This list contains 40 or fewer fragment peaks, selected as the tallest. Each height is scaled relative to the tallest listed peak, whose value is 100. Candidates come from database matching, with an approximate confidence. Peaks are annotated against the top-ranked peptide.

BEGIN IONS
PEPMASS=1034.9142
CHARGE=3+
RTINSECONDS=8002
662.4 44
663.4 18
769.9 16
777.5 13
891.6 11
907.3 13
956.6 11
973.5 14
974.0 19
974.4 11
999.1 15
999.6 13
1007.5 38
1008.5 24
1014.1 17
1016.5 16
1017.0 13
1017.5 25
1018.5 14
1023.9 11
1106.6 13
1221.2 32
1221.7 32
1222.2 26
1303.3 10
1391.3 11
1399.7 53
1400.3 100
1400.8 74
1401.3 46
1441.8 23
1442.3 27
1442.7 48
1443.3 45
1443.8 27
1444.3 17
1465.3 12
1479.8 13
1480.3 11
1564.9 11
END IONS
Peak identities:
662.4 → y6
777.5 → y7 +D
1007.5 → y9 +TE
1106.6 → y10 +V
769.9 → y11^2+ +K[iTRAQ8plex]
956.6 → y14^2+ +MLE
1303.3 → y17^2+ +NK[iTRAQ8plex]F
1564.9 → b11
999.1 → b12^2+ +K[iTRAQ8plex]
1221.7 → b16^2+
1465.3 → b21^2+
663.4 → y6 isotope
1008.5 → y9 isotope
Best match: LAAELNK[iTRAQ8plex]FMLEK[iTRAQ8plex]VTEDTSSVLR
Reliability: fairly confident, 90%
Precursor error: -1.6 ppm
Backbone bonds with an ion: 8 of 21
Organism: Homo sapiens
Measured neutral mass: 3101.721 Da

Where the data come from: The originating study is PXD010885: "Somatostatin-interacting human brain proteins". The sample was taken from Homo sapiens. Sample conditions: material: brain frontal lobe extract; clinical group: non-dementia postmortem; extract: streptavidin affinity capture eluate with biotinylated somatostatin peptide baits; mixed baits: SST28, SST14, SST14Δ7–10 control. The digest was prepared with trypsin. Acquired on Orbitrap Fusion ETD with CID. Fragment tolerance: 0.5 m/z.